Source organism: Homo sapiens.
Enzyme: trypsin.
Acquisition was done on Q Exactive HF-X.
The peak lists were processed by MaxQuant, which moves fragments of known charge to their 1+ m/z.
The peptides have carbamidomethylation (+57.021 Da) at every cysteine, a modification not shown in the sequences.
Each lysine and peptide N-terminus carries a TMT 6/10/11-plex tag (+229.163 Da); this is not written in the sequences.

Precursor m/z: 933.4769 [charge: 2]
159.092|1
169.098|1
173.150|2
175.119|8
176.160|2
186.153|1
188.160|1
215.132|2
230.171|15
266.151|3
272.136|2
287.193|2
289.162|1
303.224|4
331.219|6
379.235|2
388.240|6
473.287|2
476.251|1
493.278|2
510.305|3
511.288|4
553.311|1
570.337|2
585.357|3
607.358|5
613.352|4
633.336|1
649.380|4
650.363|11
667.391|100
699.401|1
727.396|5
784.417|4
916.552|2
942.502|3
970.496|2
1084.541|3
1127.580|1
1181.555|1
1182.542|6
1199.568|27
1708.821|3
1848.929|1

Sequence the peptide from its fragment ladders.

Precursor (2+) at m/z 933.4769: neutral mass 1864.939 Da.

For the y series, read from the C-terminus and start from water plus a proton (19.018):
y1 175.119: +156.101 = R
y2 289.162: +114.043 = N
y4 473.287: +184.125 = a gap, perhaps A + L/I
y5 570.337: +97.050 = P
y6 667.391: +97.054 = P
Gap between the last y ion and the whole peptide (MH+): 1198.56 = a gap that this step does not resolve

The b series goes from the N-terminus, and its starting value is a proton (1.007):
b1 331.219: +330.212 = T with the terminal +229.16
b2 388.240: +57.021 = G
b4 613.352: +225.112 = a gap, perhaps P + Q
b5 727.396: +114.044 = N
b6 784.417: +57.021 = G
b7 970.496: +186.079 = W
b8 1084.541: +114.045 = N
b9 1199.568: +115.027 = D

What the steps support is TG[gap 225.112]NGWNDPP[gap 184.125]NR; they leave the rest open.

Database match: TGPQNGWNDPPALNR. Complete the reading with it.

PQ weighs 225.111, for the gap of 225.112.
AL weighs 184.121, for the gap of 184.125.
The whole peptide comes to 1864.938 Da, against 1864.939 measured.

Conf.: 0.99
Identified fragments:
159.092  immonium W
169.098  PA internal
175.119  y1
230.171  cleaved tag
266.151  PPA internal
272.136  y2-NH3
289.162  y2
303.224  a1
331.219  b1
379.235  PPAL internal
388.240  b2
473.287  y4
493.278  PPALN internal
553.311  y5-NH3
570.337  y5
585.357  a4
613.352  b4
650.363  y6-NH3
667.391  y6
699.401  a5
727.396  b5
784.417  b6
942.502  a7
970.496  b7
1084.541  b8
1181.555  b9-H2O
1182.542  b9-NH3
1199.568  b9